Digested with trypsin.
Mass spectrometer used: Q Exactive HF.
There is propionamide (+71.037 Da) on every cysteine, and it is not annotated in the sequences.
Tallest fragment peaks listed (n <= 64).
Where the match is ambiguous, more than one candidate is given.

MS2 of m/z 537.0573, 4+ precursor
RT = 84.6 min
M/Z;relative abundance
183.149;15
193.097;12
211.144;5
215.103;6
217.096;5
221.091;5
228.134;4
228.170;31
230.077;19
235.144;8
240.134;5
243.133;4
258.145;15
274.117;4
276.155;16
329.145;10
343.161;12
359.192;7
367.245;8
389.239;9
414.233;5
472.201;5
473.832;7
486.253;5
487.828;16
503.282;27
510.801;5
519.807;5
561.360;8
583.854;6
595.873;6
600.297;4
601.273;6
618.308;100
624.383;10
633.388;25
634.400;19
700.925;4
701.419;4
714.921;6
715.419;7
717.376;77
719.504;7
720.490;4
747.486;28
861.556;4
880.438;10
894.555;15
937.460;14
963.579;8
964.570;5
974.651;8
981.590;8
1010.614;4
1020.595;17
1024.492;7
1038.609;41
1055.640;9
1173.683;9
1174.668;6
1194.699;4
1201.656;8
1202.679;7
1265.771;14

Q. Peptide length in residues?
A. Residues: 19.

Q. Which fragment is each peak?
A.
y2 276.155
y3 389.239
y4 503.282
y5 618.308
y6 717.376
y6++ 359.192
y7 880.438
y8 937.460
y9 1024.492
b2 228.170
b9 974.651
b9++ 487.828
b10++ 561.360
b12 1265.771
b12++ 633.388
b13++ 714.921
y2-H2O 258.145
y4-NH3 486.253
y5-H2O 600.297
b2-NH3 211.144
b11-H2O++ 595.873
b12-H2O++ 624.383
int. GY-CO 193.097
int. VD 215.103
int. GY 221.091
int. NL 228.134
int. DN 230.077
int. LE 243.133
int. VDN 329.145
int. DNL 343.161
int. PIR 367.245
int. DNLE 472.201
int. PIRPIG 634.400
b13++ iso1 715.419

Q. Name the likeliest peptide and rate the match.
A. {"VKPIRPIGIFSGYVDNLEK": 0.99}

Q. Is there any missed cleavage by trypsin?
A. Missed sites: 0.

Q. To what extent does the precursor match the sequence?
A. Calculated m/z 537.0571 implies an error of +0.3 ppm.